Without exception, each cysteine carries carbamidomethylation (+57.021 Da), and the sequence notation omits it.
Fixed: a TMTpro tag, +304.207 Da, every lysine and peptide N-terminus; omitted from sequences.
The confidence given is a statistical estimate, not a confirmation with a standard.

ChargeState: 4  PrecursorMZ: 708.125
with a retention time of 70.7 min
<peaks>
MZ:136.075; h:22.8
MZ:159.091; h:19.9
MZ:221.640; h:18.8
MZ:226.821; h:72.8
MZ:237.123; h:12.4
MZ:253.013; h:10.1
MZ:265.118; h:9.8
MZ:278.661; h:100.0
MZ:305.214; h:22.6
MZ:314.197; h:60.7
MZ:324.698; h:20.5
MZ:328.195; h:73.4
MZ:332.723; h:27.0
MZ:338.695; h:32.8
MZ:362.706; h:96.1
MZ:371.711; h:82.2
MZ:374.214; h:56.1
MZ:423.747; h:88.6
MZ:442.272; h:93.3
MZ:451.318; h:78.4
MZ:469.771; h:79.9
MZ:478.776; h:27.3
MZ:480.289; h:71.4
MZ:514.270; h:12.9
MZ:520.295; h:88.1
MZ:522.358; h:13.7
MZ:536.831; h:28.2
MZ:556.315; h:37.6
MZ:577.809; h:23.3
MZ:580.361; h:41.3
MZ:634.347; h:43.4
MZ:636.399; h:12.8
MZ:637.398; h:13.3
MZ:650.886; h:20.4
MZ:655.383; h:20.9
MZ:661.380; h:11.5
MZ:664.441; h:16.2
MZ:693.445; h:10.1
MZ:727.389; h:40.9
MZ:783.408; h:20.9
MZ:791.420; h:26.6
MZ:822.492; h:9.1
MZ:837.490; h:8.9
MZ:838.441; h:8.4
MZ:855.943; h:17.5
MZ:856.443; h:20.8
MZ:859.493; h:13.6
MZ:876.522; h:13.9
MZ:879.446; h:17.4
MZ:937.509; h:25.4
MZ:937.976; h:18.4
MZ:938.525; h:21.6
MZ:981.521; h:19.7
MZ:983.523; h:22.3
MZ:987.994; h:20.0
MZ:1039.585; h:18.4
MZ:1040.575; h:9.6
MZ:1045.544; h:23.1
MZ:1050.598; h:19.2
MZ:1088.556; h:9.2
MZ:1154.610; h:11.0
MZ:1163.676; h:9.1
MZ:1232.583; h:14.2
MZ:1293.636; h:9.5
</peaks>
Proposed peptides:
  HNVSLTYEQWLDYPDGRK (0.99)
Modifications: only the fixed ones | Molecular formula: C116[13C]14H195N29[15N]4O37 | Theoretical neutral mass: 2828.4743 Da | Share of listed intensity explained: 59% | Bond coverage: 15 of 17 | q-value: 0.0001 | Order taken from the database: P14-D15, G16-R17
Peak annotations:
<peaks>
MZ:136.075; h:22.8; ion:imm(Y)
MZ:159.091; h:19.9; ion:imm(W)
MZ:221.640; h:18.8; ion:b1^2+
MZ:226.821; h:72.8; ion:none
MZ:237.123; h:12.4; ion:internal TY-CO
MZ:253.013; h:10.1; ion:none
MZ:265.118; h:9.8; ion:internal TY
MZ:278.661; h:100.0; ion:b2^2+
MZ:305.214; h:22.6; ion:intact tag
MZ:314.197; h:60.7; ion:none
MZ:324.698; h:20.5; ion:none
MZ:328.195; h:73.4; ion:b3^2+
MZ:332.723; h:27.0; ion:y3^2+
MZ:338.695; h:32.8; ion:none
MZ:362.706; h:96.1; ion:b4-H2O^2+
MZ:371.711; h:82.2; ion:b4^2+
MZ:374.214; h:56.1; ion:none
MZ:423.747; h:88.6; ion:none
MZ:442.272; h:93.3; ion:b1
MZ:451.318; h:78.4; ion:y1
MZ:469.771; h:79.9; ion:b6-H2O^2+
MZ:478.776; h:27.3; ion:b6^2+
MZ:480.289; h:71.4; ion:none
MZ:514.270; h:12.9; ion:none
MZ:520.295; h:88.1; ion:y6^2+
MZ:522.358; h:13.7; ion:none
MZ:536.831; h:28.2; ion:none
MZ:556.315; h:37.6; ion:b2
MZ:577.809; h:23.3; ion:y7^2+
MZ:580.361; h:41.3; ion:none
MZ:634.347; h:43.4; ion:y8^2+
MZ:636.399; h:12.8; ion:none
MZ:637.398; h:13.3; ion:none
MZ:650.886; h:20.4; ion:none
MZ:655.383; h:20.9; ion:b3
MZ:661.380; h:11.5; ion:none
MZ:664.441; h:16.2; ion:y3
MZ:693.445; h:10.1; ion:none
MZ:727.389; h:40.9; ion:y9^2+
MZ:783.408; h:20.9; ion:none
MZ:791.420; h:26.6; ion:y10^2+
MZ:822.492; h:9.1; ion:none
MZ:837.490; h:8.9; ion:b5-H2O
MZ:838.441; h:8.4; ion:b11^2+
MZ:855.943; h:17.5; ion:y11^2+
MZ:856.443; h:20.8; ion:y11^2+ iso1
MZ:859.493; h:13.6; ion:y5-NH3
MZ:876.522; h:13.9; ion:y5
MZ:879.446; h:17.4; ion:none
MZ:937.509; h:25.4; ion:none
MZ:937.976; h:18.4; ion:none
MZ:938.525; h:21.6; ion:none
MZ:981.521; h:19.7; ion:none
MZ:983.523; h:22.3; ion:none
MZ:987.994; h:20.0; ion:y13^2+
MZ:1039.585; h:18.4; ion:y6
MZ:1040.575; h:9.6; ion:none
MZ:1045.544; h:23.1; ion:none
MZ:1050.598; h:19.2; ion:none
MZ:1088.556; h:9.2; ion:none
MZ:1154.610; h:11.0; ion:y7
MZ:1163.676; h:9.1; ion:none
MZ:1232.583; h:14.2; ion:none
MZ:1293.636; h:9.5; ion:none
</peaks>
Likely co-fragmented peptide: HPHAVLLLDEIEK, 3+, precursor 708.09. Ions: 580.361: y2; 693.445: y3; 822.492: y4; 937.509: y5; 1050.598: y6; 1163.676: y7

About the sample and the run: Digestion was done with trypsin. Run on Orbitrap Fusion Lumos.